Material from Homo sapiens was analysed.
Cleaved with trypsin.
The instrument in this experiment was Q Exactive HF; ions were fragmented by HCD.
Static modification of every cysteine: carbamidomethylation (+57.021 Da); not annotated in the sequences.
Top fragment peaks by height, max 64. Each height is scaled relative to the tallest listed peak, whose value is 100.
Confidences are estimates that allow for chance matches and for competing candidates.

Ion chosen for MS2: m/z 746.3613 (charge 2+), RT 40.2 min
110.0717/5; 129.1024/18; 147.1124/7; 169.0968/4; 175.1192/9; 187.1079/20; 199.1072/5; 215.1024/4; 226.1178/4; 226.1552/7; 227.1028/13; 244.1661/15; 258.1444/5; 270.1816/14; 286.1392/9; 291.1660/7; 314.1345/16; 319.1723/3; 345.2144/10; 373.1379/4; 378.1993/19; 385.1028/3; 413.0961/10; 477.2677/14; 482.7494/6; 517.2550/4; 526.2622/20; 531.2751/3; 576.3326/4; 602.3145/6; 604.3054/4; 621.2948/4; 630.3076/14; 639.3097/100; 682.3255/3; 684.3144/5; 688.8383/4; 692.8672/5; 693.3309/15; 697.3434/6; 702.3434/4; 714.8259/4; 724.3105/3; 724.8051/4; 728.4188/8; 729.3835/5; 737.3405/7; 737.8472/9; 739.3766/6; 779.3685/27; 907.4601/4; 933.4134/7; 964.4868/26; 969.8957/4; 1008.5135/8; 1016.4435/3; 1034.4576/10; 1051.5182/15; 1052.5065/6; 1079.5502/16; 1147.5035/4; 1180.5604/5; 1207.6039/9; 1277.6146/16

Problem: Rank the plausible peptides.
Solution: DVPESPQHAADTPK
Certainty: 99%

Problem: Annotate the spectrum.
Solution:
ion	m/z
H immonium	110.0717
y1-H2O	129.1024
y1	147.1124
a2	187.1079
internal TP	199.1072
b2	215.1024
internal PQ	226.1178
y2-H2O	226.1552
internal PE	227.1028
y2	244.1661
internal PES	314.1345
y3	345.2144
y9++	482.7494
y10-H2O++	517.2550
y10++	526.2622
y5	531.2751
y6	602.3145
y12-H2O++	630.3076
y12++	639.3097
y13++	688.8383
parent-NH3++	737.8472
y7	739.3766
y9	964.4868
y10	1051.5182
b11	1147.5035
y11	1180.5604
y12	1277.6146

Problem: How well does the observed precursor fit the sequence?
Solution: The calculated m/z equals 746.3573; accordingly, the error equals +5.3 ppm.